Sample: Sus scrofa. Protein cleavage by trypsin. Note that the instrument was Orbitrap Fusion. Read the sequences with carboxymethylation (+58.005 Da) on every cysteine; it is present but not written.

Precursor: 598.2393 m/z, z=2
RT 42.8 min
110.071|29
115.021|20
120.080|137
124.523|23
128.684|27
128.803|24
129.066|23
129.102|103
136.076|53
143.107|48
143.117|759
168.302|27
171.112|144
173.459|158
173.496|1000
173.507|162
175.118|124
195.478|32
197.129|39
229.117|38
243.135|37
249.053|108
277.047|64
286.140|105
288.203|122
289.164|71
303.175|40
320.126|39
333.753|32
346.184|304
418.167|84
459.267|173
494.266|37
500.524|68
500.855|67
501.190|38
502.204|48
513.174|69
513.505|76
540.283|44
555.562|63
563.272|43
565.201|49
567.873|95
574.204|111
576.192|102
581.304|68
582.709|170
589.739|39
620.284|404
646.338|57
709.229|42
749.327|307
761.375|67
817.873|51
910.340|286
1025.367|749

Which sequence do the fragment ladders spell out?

The neutral mass of the precursor (m/z 598.2393, 2+) is 1194.464 Da.

y-ion ladder, read starting at the C-terminus, from H2O plus a proton (19.018):
y1 175.118: +156.100 = R
y ion 289.164: +114.046 = perhaps N, or G + G
y ion 346.184: +57.020 = G
y ion 459.267: +113.083 = L/I
y ion 620.284: +161.017 = C(+58.01)
y ion 749.327: +129.043 = E
y ion 910.340: +161.013 = C(+58.01)
y ion 1025.367: +115.027 = D
Delta (MH+ - last y): 170.10 = maybe A + V, or G + L/I; order not shown

b series, N-terminal end first, starting from the mass of a proton (1.007):
b2 171.112: +170.105 = maybe A + V, or G + L/I; order not shown
b3 286.140: +115.028 = D
b5 576.192: +290.052 = maybe C(+58.01) + E; order not shown

The steps fix {170.105}DCECLG{114.046}R, where a mass stands for residues that they leave open. L = Leu or Ile.

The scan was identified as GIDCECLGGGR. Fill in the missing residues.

170.105: GI, 170.106 by calculation
114.046: GG, 114.043 by calculation
The whole peptide comes to 1194.465 Da, against 1194.464 measured.

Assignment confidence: high
Peak labels:
m/z 143.117: a2
m/z 171.112: b2
m/z 175.118: y1
m/z 229.117: internal ID
m/z 249.053: internal DC-CO
m/z 277.047: internal DC
m/z 286.140: b3
m/z 289.164: y3
m/z 346.184: y4
m/z 459.267: y5
m/z 576.192: b5
m/z 620.284: y6
m/z 749.327: y7
m/z 910.340: y8
m/z 1025.367: y9